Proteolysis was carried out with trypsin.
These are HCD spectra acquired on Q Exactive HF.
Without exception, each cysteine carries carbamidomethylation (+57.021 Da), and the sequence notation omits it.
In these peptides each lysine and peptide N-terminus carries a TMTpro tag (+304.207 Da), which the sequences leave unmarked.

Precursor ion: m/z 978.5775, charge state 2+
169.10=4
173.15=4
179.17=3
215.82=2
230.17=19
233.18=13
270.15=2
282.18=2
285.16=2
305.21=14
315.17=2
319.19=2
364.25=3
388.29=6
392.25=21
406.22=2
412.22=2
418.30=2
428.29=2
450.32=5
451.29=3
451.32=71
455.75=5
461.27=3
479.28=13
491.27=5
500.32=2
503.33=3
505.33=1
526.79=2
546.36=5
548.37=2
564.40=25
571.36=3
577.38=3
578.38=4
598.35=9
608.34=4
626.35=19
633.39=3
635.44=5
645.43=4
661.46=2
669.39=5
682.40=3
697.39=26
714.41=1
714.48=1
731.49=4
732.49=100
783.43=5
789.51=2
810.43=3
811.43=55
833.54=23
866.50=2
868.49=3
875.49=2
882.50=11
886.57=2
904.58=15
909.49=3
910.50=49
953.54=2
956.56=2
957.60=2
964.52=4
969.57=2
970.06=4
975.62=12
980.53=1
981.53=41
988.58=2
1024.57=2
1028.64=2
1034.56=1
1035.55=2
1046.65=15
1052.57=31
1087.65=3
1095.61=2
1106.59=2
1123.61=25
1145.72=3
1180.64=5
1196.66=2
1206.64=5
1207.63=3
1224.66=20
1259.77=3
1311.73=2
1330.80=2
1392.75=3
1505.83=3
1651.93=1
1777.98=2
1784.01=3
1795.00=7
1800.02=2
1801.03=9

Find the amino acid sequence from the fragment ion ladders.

The precursor's neutral mass is 1955.140 Da, given m/z 978.5775 and charge 2+.

y fragments, read from the C-terminus, starting with one water and one proton (19.018):
y1 451.32: +432.30 = K(+304.21)
y2 564.40: +113.08 = L/I
y3 635.44: +71.04 = A
y4 732.49: +97.05 = P
y5 833.54: +101.05 = T
y6 904.58: +71.04 = A
y7 975.62: +71.04 = A
y8 1046.65: +71.03 = A
y9 1145.72: +99.07 = V
y10 1259.77: +114.05 = N
y11 1330.80: +71.03 = A
End of the y ladder to MH+: 625.35 = residues left unassigned

The b ladder begins at 1.007 (a proton) and is read from the N-terminus:
b1 392.25: +391.24 = S with the terminal +304.21
b2 479.28: +87.03 = S
b3 626.35: +147.07 = F
b4 697.39: +71.04 = A
b5 811.43: +114.04 = N
b6 910.50: +99.07 = V
b7 981.53: +71.03 = A
b8 1052.57: +71.04 = A
b9 1123.61: +71.04 = A
b10 1224.66: +101.05 = T
b12 1392.75: +168.09 = a mass that would fit A + P
b13 1505.83: +113.08 = L/I
End of the b ladder to MH+ - H2O: 432.31 = K(+304.21)

This spectrum was matched to SSFANVAAATPAIK, which has a computed mass of 1955.134 Da. The mass differences alone cannot distinguish L from I.

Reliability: high
Assignments: [(169.10, "int PA"), (270.15, "int ATP"), (282.18, "int PAI"), (285.16, "int ANV"), (305.21, "cleaved tag"), (315.17, "int AAAT"), (364.25, "a(1)"), (392.25, "b(1)"), (451.29, "a(2)"), (451.32, "y(1)"), (461.27, "b(2)-H2O"), (479.28, "b(2)"), (564.40, "y(2)"), (598.35, "a(3)"), (608.34, "b(3)-H2O"), (626.35, "b(3)"), (635.44, "y(3)"), (669.39, "a(4)"), (697.39, "b(4)"), (714.48, "y(4)-H2O"), (732.49, "y(4)"), (783.43, "a(5)"), (811.43, "b(5)"), (833.54, "y(5)"), (882.50, "a(6)"), (886.57, "y(6)-H2O"), (904.58, "y(6)"), (910.50, "b(6)"), (953.54, "a(7)"), (957.60, "y(7)-H2O"), (964.52, "b(7)-NH3"), (969.57, "prec-H2O^2"), (970.06, "prec-NH3^2"), (975.62, "y(7)"), (981.53, "b(7)"), (1024.57, "a(8)"), (1028.64, "y(8)-H2O"), (1034.56, "b(8)-H2O"), (1035.55, "b(8)-NH3"), (1046.65, "y(8)"), (1052.57, "b(8)"), (1095.61, "a(9)"), (1106.59, "b(9)-NH3"), (1123.61, "b(9)"), (1145.72, "y(9)"), (1196.66, "a(10)"), (1206.64, "b(10)-H2O"), (1207.63, "b(10)-NH3"), (1224.66, "b(10)"), (1259.77, "y(10)"), (1330.80, "y(11)"), (1392.75, "b(12)"), (1505.83, "b(13)")]